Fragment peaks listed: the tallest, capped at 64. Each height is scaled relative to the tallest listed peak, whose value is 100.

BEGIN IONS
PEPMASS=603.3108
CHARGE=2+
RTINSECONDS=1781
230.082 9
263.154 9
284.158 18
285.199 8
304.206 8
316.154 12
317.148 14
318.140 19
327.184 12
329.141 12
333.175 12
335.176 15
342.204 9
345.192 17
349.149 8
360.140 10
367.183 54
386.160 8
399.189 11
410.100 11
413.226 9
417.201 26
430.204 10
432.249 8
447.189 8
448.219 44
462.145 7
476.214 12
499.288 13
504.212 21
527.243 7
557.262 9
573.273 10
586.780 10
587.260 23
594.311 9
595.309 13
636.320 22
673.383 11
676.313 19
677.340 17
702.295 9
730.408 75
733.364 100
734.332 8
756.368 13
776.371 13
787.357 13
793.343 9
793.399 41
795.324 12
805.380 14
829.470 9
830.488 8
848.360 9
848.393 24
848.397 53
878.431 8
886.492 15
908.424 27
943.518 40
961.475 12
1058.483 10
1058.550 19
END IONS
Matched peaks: 333.175 y3; 432.249 y4; 673.383 y7; 730.408 y8; 829.470 y9; 886.492 y10; 943.518 y11; 1058.550 y12; 476.214 b5; 316.154 y3-NH3; 756.368 b9-H2O; 448.219 a5; 594.311 p-H2O^2; 342.204 LVE internal
Candidates, best first:
1. FDGGVGGALVEGK [0.99]
Modifications: none | Molecular formula: C53H84N14O18 | Error: -1.5 ppm | Explained intensity: 25% | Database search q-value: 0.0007 | Protein: TonB-dependent receptor (CCNA_02048, A0A0H3C9P0) | Taxon: Caulobacter vibrioides | Neutral mass: 1204.607 Da

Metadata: Sample source (organism): Caulobacter vibrioides NA1000. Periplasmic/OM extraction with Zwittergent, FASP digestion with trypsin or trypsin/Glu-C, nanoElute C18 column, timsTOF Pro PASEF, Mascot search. Digestion protease: trypsin. MS/MS acquired on timsTOF Pro.